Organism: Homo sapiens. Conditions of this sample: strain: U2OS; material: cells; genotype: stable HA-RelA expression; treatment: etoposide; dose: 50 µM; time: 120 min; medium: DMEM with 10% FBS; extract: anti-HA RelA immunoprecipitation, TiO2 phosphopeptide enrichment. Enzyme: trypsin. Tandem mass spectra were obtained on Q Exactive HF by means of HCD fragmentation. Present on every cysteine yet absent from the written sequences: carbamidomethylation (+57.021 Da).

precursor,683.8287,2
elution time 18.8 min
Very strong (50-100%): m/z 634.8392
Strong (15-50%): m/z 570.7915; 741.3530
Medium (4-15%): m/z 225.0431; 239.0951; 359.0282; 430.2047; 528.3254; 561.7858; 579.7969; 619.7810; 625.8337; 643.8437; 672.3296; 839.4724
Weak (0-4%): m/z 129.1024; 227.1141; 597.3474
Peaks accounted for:
y1-H2O 129.1024
b2-NH3 227.1141
b4 430.2047
y4 528.3254
b10-H3PO4++ 561.7858
y5-H3PO4 597.3474
p-H3PO4++ 634.8392
b6 672.3296
b7-H3PO4 741.3530
y7-H3PO4 839.4724
Possible sequences:
- SRADLES[Phospho]PQRK - 90%
Mods: phosphorylation on S7; Formula: C52H92N19O22P; Calculated monoisotopic mass: 1365.6402 Da; Error: +1.9 ppm; Matched intensity: 68%; Bond coverage: 3 of 10; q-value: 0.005; Protein: Krueppel-like factor 13 (KLF13, Q9Y2Y9); Species: Homo sapiens; Measured neutral mass: 1365.643 Da